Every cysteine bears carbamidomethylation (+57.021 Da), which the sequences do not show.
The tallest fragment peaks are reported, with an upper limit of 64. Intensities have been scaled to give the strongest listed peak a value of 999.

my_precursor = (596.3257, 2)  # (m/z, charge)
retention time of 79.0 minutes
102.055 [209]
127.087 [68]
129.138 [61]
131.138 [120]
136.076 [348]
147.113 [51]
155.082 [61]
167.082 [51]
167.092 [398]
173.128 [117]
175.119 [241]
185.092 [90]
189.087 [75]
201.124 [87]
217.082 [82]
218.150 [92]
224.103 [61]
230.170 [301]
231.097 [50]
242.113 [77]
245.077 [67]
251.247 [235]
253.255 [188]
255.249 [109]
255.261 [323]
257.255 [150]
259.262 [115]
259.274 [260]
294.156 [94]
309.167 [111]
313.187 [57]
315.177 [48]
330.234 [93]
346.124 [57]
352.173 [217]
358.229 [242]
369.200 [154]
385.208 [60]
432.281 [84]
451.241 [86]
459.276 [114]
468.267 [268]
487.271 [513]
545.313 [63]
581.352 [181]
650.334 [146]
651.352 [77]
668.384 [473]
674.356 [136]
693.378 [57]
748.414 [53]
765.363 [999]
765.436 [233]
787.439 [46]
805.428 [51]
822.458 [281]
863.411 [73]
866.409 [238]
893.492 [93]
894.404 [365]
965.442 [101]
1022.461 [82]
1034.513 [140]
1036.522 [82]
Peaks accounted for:
y1: 147.113
y2: 218.150
y4: 432.281
b2: 201.124
y9-18(2+): 487.271
a2: 173.128
imm. E: 102.055
Matches:
1. LSEETSITIAK: strong
Chemical formula: C51H90N12O20
Precursor error: -2.2 ppm
Intensity explained: 11%
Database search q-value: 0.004
From protein: Protein disulfide-isomerase (MGAL_10B041861, A0A8B6G1S8)
Species: Mytilus galloprovincialis
Observed mass: 1190.637 Da
Order taken from the database: L1-S2, E3-I7, T8-I9

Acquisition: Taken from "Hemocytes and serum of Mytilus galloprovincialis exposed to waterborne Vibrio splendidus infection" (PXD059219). Biological source: Mytilus galloprovincialis. Mediterranean mussels were challenged with waterborne Vibrio splendidus for 24 hours and hemolymph proteomes were compared with unchallenged controls. Hemocytes and serum were analysed separately, each as a TMT 10-plex of 5 control and 5 infected pools, fractionated into 8 high-pH fractions. Sample conditions: run type: fraction series; material: hemocytes; tmt mix: 5 control and 5 Vibrio splendidus infected pools; fraction: high pH fraction 1. The protein sample was treated with trypsin for digestion. Data acquired on LTQ Orbitrap Elite.